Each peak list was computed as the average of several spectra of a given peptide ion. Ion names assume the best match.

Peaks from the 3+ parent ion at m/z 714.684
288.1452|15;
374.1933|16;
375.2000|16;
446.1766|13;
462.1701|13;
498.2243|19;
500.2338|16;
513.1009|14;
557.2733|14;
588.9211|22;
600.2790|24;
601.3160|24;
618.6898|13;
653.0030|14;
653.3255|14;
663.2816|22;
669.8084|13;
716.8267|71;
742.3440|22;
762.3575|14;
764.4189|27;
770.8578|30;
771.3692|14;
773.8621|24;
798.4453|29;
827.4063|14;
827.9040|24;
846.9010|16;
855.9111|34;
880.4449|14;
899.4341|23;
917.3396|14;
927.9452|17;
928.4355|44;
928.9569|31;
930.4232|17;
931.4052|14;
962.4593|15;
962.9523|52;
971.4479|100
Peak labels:
ion	m/z
y_7	764.4189
y_14++	742.3440
y_15++ +G	770.8578
y_16++ +L	827.4063
y_17++ +G	855.9111
y_18++ +S	899.4341
y_19++ +G	927.9452
y_20++ +S	971.4479
b_3 +SIS	288.1452
y_7-NH3++	374.1933
y_15-NH3++	762.3575
y_17-H2O++	846.9010
y_20-H2O++	962.4593
y_20-NH3++	962.9523
y_15++ isotope	771.3692
y_16++ isotope	827.9040
Matches:
#1 SISGSGLGGLSTDMDSFASKPK [90%]
Modified residues: none | Chemical formula: C90H148N24O34S | Monoisotopic mass: 2141.0310 Da | Order not shown by the fragments: S1-I2, G9-D15, S16-K22

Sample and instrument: Source organism: Zea mays. Peptide fragmentation: CID.